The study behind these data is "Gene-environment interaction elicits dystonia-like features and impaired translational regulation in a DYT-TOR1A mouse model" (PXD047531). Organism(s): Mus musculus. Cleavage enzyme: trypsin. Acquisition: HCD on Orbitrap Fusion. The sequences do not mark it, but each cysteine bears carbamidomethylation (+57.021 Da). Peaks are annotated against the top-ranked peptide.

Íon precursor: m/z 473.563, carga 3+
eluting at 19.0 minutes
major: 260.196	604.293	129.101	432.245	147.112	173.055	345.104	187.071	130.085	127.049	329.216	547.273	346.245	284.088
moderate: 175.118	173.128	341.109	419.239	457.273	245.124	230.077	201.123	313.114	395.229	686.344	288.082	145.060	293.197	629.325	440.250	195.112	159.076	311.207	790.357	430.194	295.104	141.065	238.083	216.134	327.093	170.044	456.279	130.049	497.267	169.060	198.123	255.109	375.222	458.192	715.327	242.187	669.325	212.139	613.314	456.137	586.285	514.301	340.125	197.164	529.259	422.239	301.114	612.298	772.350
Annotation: y1-H2O 129.101; y1-NH3 130.085; GD-CO internal 145.060; y1 147.112; GE-CO internal 159.076; GE-H2O internal 169.060; GD internal 173.055; SI-CO internal 173.128; GE internal 187.071; b2-H2O 198.123; SI internal 201.123; b2 216.134; GDG internal 230.077; y2-H2O 242.187; y2 260.196; DGD internal 288.082; QGD internal 301.114; b3-H2O 311.207; b3 329.216; GDGD internal 345.104; y3 375.222; y4 432.245; b4-NH3 440.250; b4 457.273; b5-NH3 497.267; b5 514.301; y5-H2O 529.259; y5 547.273; y6-H2O 586.285; y6 604.293; b6-NH3 612.298; b6 629.325; b7-NH3 669.325; b7 686.344; y7-H2O 715.327; y8-H2O 772.350; y8 790.357
Interpretation: KSIQGDGEGDGDLK (prob. 99%)
Modifications: none
Chemical formula: C57H95N17O25
Monoisotopic mass: 1417.6685 Da
Bond coverage: 12 of 13
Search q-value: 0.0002
Protein: Beta-soluble NSF attachment protein (Napb, P28663)
Organism: Mus musculus